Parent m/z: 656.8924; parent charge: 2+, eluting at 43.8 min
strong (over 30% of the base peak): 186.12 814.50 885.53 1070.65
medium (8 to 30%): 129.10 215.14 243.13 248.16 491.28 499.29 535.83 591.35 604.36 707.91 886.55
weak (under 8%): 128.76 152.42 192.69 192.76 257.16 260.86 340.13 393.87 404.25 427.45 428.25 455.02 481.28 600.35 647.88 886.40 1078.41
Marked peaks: {"y2": 248.16, "y4": 404.25, "y5": 491.28, "y6": 604.36, "y8": 814.50, "y9": 885.53, "y11": 1070.65, "y11++": 535.83, "y12++": 600.35, "b2": 243.13, "b4": 428.25, "b5": 499.29, "y1-H2O": 129.10, "y12-H2O++": 591.35, "b5-H2O": 481.28, "a2": 215.14, "precursor-H2O++": 647.88, "int(GK)": 186.12, "int(GKA)": 257.16}
Candidate peptides:
1. IEGKAPIISGVTK [99%]
Modifications: none; Calculated mass: 1311.7762 Da; Share of listed intensity explained: 85%; Protein match: Tubulin polymerization-promoting protein (TPPP, O94811); Protein's organism: Homo sapiens; Stretches of unproven order: G3-K4, P6-I7, G10-V11, T12-K13

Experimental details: The sample was obtained from Homo sapiens. Peptides were fragmented with HCD.